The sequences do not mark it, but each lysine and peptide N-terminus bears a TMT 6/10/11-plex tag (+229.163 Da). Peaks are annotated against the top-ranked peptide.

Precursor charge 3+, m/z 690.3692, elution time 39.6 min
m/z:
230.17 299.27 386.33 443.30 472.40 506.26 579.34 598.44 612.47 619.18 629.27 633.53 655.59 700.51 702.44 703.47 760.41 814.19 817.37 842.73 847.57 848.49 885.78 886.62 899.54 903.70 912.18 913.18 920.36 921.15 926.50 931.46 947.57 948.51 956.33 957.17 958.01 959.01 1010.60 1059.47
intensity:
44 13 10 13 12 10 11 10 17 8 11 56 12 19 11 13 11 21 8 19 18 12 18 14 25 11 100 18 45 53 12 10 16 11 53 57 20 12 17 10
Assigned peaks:
- y4, 700.51
- y5 +F, 847.57
- y6 +Y, 1010.60
- y8 2+ +GQ, 598.44
- y10 2+ +GG, 655.59
- y13 2+ +PYG, 814.19
- y14 2+ +G, 842.73
- b1 +S[-18.0106], 299.27
- b2 +S, 386.33
- b3 +G, 443.30
- b5 +PY, 703.47
- b6 +G, 760.41
- b7 +G, 817.37
- b9 +GG, 931.46
- b10 +Q, 1059.47
- b14 2+, 899.54
- y5 iso1, 848.49
Peptide: S[-18.0106]SGPYGGGGQYFAKPR [0.75]; SS[-18.0106]GPYGGGGQYFAKPR [0.15]
Taxon: Homo sapiens | Precursor neutral mass: 2068.086 Da

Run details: Organism: Homo sapiens. Proteins were cut into peptides with trypsin. Acquired on LTQ Orbitrap Velos with CID. Fragment m/z values are accurate only to about 0.5.